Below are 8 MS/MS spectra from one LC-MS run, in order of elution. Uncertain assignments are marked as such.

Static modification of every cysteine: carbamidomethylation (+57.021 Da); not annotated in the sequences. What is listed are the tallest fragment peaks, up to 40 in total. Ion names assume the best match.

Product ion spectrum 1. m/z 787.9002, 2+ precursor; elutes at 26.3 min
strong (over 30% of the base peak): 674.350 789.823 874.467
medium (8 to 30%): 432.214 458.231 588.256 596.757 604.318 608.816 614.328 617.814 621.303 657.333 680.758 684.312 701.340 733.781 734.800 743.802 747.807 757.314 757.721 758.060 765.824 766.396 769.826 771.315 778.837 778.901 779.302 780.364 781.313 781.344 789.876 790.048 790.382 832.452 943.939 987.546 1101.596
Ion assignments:
y3	432.214
b6	588.256
y5-NH3	657.333
y5	674.350
b7-NH3	684.312
b7	701.340
precursor-H2O++	778.901
y7	874.467
y8	987.546
y9	1101.596
Likeliest peptide: ALDSSNLSLAK(carb)EQR
How sure: 40%
Alternative assignments: none found

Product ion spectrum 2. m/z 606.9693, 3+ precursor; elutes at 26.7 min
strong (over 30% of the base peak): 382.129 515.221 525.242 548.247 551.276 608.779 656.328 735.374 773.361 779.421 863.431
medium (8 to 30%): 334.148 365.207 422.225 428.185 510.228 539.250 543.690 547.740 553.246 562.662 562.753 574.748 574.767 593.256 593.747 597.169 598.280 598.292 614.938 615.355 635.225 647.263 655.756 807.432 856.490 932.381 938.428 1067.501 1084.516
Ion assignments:
internal HEDK	510.228
b5	525.242
y5	656.328
b7	735.374
b9	863.431
y10-NH3	1067.501
Likeliest peptide: PPGLCPLAGNSVHEDKK
How sure: 30%
Alternative assignments: PRFLRGSGSSPGATDASR (confidence 5%)
The evidence is split between these peptides.

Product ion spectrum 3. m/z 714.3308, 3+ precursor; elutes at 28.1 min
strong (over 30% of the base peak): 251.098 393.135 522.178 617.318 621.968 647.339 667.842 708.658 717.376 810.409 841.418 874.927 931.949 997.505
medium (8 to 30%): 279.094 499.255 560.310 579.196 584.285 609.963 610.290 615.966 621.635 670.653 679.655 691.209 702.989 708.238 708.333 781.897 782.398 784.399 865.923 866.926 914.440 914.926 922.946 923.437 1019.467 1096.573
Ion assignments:
a2	251.098
b2	279.094
b3	393.135
y10++	499.255
b4	522.178
y5	560.310
b5	579.196
y12++	617.318
y18+++	621.635
y18+++ iso1	621.968
y6	647.339
y13++	667.842
b6-NH3	691.209
b6	708.238
precursor-H2O+++	708.333
precursor-NH3+++	708.658
y14++	717.376
y15++	781.897
y15++ iso1	782.398
y7	784.399
y16++	810.409
y8	841.418
y17-H2O++	865.923
y17++	874.927
y18-H2O++	922.946
y18-NH3++	923.437
y18++	931.949
y10	997.505
y11	1096.573
Likeliest peptide: DYNEGEVTHVGVGHSGNITR
How sure: 99%
Alternative assignments: none found
Mods: none

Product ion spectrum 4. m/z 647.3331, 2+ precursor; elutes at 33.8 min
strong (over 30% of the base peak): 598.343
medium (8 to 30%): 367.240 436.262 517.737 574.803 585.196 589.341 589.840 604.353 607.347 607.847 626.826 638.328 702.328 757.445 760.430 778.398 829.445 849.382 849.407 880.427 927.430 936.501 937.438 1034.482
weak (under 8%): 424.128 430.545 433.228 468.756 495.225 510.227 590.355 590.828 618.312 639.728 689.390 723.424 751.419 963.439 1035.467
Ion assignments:
b3	367.240
b8-H3PO4++	433.228
b4-H3PO4	436.262
b9-H3PO4++	468.756
b9++	517.737
precursor-H3PO4++	598.343
b6-H3PO4	604.353
precursor-H2O++	638.328
b6	702.328
b7-H3PO4	751.419
y7	760.430
y8-H3PO4	829.445
b7	849.407
y8	927.430
b9-H3PO4	936.501
b8	963.439
b9	1034.482
Likeliest peptide: RPLS(ph)PAFNALK
How sure: 99%
Alternative assignments: none found
Mods: phosphorylation on S4

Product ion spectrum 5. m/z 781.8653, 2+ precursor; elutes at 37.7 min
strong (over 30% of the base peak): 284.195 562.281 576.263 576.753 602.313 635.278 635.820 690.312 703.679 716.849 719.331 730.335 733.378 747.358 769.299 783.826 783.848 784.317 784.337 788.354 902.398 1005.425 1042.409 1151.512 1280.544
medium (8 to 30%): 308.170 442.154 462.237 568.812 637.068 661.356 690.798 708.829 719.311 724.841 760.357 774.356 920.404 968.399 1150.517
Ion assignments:
b3	284.195
b6	661.356
y6	719.331
y7	788.354
y8	902.398
y10	1150.517
y10 iso1	1151.512
Likeliest peptide: ALVEFTNS(-h2o)PDCLSK
How sure: 40%
Alternative assignments: none found

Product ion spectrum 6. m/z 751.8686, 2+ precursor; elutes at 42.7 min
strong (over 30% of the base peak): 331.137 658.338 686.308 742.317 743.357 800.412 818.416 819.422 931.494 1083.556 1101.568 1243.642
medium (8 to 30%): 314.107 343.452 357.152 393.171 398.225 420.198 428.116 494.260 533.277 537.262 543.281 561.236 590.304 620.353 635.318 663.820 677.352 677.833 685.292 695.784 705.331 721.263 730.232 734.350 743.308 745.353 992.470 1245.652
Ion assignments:
b3-NH3	314.107
b3	331.137
y4	420.198
y5	533.277
y6	590.304
y14-H2O++	677.352
y14-NH3++	677.833
y7	705.331
precursor-NH3++	743.357
y8-H2O	800.412
y8	818.416
y9	931.494
b11	1083.556
y11	1101.568
y13	1243.642
Likeliest peptide: MQAAST(-h2o)LIDGLSGEK
How sure: 50%
Alternative assignments: MQAAS(-h2o)TLIDGLSGEK (confidence 35%)
Positional isomers that this scan does not fully resolve.

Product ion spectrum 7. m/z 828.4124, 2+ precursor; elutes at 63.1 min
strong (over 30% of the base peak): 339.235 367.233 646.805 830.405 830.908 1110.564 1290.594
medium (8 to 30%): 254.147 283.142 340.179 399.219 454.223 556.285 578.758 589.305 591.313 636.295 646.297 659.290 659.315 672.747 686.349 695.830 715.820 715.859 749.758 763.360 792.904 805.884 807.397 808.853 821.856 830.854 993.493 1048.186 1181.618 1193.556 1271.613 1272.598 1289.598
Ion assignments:
b4	399.219
y13-NH3++	763.360
b9	1110.564
Likeliest peptide: IGLDFCKYLVLDEA
How sure: 35%
Alternative assignments: PFPGHPFRRTCGAR (confidence 20%)
The evidence is split between these peptides.

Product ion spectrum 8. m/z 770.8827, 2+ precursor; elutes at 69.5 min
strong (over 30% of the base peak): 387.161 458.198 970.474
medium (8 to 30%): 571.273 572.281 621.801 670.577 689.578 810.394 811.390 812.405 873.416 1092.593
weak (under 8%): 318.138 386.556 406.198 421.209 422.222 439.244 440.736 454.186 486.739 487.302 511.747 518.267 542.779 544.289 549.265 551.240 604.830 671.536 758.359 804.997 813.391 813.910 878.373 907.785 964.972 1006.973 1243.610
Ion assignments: no assignments
Likeliest peptide: unknown

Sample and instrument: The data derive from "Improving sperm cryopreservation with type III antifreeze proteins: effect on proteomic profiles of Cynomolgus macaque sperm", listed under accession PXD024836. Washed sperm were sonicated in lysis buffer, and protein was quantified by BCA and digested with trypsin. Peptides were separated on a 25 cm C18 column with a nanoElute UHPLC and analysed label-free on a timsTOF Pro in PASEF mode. Peptides were generated by digestion with trypsin. Note that the instrument was timsTOF Pro.